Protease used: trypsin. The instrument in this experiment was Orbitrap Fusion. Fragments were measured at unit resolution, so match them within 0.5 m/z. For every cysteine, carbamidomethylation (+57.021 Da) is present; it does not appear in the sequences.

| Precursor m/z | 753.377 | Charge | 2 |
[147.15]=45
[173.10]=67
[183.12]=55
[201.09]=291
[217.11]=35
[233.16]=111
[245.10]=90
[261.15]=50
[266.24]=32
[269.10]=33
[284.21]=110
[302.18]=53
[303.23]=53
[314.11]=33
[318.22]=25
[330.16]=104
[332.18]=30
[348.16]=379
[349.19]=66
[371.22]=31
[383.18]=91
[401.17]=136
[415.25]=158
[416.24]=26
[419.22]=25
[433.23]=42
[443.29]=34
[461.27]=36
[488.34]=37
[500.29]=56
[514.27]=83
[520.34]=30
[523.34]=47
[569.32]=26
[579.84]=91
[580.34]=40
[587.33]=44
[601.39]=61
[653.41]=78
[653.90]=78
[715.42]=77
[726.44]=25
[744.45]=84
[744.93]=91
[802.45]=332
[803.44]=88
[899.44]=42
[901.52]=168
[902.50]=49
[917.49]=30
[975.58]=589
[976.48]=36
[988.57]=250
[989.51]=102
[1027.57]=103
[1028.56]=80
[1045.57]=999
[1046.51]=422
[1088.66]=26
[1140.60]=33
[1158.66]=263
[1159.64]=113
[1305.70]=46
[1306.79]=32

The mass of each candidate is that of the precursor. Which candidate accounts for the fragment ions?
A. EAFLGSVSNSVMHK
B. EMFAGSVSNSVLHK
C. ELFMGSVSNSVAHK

A
The matched b and y ions number 18 for A, 5 for B and 3 for C.

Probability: 0.99
Peak annotations: y1+ at 147.15, a2+ at 173.10, b2-H2O+ at 183.12, b2+ at 201.09, y2-H2O+ at 266.24, y2+ at 284.21, b3-H2O+ at 330.16, b3+ at 348.16, y3+ at 415.25, y3+ iso1 at 416.24, a4+ at 433.23, b4-H2O+ at 443.29, b4+ at 461.27, b5-H2O+ at 500.29, y4+ at 514.27, y10++ at 523.34, y11++ at 579.84, b6-H2O+ at 587.33, y5+ at 601.39, y12++ at 653.41, y6+ at 715.42, parent-H2O++ at 744.45, y7+ at 802.45, y7+ iso1 at 803.44, y8+ at 901.52, y8+ iso1 at 902.50, b10-NH3+ at 975.58, b10-NH3+ iso1 at 976.48, y9+ at 988.57, y9+ iso1 at 989.51, y10-H2O+ at 1027.57, y10+ at 1045.57, y10+ iso1 at 1046.51, y11-H2O+ at 1140.60, y11+ at 1158.66, y11+ iso1 at 1159.64, y12+ at 1305.70, y12+ iso1 at 1306.79